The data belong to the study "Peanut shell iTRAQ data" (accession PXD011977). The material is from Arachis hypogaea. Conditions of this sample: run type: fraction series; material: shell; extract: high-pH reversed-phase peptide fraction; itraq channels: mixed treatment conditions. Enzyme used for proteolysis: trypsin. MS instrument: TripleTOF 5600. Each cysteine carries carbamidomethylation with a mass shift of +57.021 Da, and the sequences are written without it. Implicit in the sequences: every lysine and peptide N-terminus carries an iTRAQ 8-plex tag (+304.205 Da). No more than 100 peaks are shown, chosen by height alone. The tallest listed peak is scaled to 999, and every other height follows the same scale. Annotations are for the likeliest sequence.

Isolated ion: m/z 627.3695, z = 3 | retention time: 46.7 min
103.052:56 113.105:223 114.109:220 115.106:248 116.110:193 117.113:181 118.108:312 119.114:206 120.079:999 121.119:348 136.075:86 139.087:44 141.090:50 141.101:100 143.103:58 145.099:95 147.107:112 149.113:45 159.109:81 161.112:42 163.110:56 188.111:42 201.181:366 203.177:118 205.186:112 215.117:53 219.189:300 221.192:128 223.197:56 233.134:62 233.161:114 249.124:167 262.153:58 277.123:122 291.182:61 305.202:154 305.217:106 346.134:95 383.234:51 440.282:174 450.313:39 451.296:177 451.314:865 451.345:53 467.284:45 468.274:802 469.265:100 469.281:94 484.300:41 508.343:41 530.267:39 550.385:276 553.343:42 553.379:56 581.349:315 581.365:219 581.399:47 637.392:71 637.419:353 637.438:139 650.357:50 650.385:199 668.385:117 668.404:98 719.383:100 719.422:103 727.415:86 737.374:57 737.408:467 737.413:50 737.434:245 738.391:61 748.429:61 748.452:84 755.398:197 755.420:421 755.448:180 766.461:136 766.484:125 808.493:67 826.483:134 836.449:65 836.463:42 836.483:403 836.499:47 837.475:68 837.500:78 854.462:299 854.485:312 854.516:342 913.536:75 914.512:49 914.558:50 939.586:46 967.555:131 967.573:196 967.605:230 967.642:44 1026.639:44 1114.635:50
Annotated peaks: 113.105 reporter ion, 114.109 reporter ion, 115.106 reporter ion, 116.110 reporter ion, 117.113 reporter ion, 118.108 reporter ion, 119.114 reporter ion, 121.119 reporter ion, 136.075 immonium Y, 440.282 a1, 451.314 y1, 468.274 b1, 469.281 b1 M+1, 550.385 y2, 581.365 b2, 637.419 y3, 650.385 y9^2+, 668.385 b3, 737.413 b4-18, 748.452 y4-18, 755.420 b4, 766.461 y4, 836.483 b5-18, 854.485 b5, 913.536 y5, 967.573 b6, 1114.635 b7
Top candidate: YLSSVLFESVK
ID confidence: 99%
Chemical formula: C74[13C]14H142N18[15N]2O24
Calculated mass: 1879.0916 Da
Precursor error: -2.6 ppm
Matched intensity: 44%
Bond coverage: 10 of 10
Measured neutral mass: 1879.087 Da
Order not shown by the fragments: none